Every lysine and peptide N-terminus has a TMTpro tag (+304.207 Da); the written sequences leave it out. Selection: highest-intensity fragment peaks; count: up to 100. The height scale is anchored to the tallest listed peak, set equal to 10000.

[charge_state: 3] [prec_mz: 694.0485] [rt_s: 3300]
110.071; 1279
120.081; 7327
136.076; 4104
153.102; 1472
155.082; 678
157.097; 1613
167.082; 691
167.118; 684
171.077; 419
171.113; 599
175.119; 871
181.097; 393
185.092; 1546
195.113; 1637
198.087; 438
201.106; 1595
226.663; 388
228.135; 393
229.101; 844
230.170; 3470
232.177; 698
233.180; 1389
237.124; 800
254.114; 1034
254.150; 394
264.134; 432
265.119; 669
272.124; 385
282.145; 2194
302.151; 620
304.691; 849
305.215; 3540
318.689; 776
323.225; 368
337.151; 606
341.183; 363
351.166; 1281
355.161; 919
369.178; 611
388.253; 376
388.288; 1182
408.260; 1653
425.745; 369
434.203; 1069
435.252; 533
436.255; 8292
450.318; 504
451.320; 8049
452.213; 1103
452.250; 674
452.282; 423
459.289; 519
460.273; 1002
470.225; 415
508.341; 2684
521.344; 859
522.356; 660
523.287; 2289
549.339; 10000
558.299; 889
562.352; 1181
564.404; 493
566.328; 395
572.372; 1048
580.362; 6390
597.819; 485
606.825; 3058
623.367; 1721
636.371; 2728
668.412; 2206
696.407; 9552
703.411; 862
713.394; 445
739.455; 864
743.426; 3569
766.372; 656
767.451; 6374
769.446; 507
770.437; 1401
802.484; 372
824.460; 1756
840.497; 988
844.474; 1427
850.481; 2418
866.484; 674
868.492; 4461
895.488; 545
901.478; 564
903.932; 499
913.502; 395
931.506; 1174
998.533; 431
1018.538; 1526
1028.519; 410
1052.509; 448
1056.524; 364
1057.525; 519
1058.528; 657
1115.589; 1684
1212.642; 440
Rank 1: MLFATPPSSTYEK
Reliability: confident
Modified residues: only the fixed ones
Precursor error: +1.4 ppm
Matched intensity: 66%
Backbone bonds with an ion: 12 of 12
Protein: Regulator of microtubule dynamics protein 1 (RMDN1, Q96DB5)
Organism: Homo sapiens
Observed mass: 2079.124 Da
Residues the ladder does not order: none
Peak annotations:
ion	m/z
y1	451.320
y2	580.362
y3	743.426
y4	844.474
y5	931.506
y6	1018.538
y7	1115.589
y7++	558.299
y8	1212.642
y8++	606.825
b1	436.255
b2	549.339
b3	696.407
b4	767.451
b5	868.492
y2-H2O	562.352
y5-H2O	913.502
y8-H2O++	597.819
b5-H2O	850.481
a1	408.260
a2	521.344
a3	668.412
a5	840.497
PS-CO internal	157.097
PS-H2O internal	167.082
PP-CO internal	167.118
PS internal	185.092
PP internal	195.113
TY-CO internal	237.124
PSS-H2O internal	254.114
PPS-H2O internal	264.134
TY internal	265.119
PSS internal	272.124
PPS internal	282.145
PPSS internal	369.178
PPSST internal	470.225
F immonium	120.081
Y immonium	136.076
intact tag	305.215

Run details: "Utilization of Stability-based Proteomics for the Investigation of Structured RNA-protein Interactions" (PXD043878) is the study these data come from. Biological source: Homo sapiens. Conditions of this sample: strain: LNCaP; material: nuclear lysate. Proteolytic enzyme: trypsin. Instrument and fragmentation method: Orbitrap Exploris 480, HCD.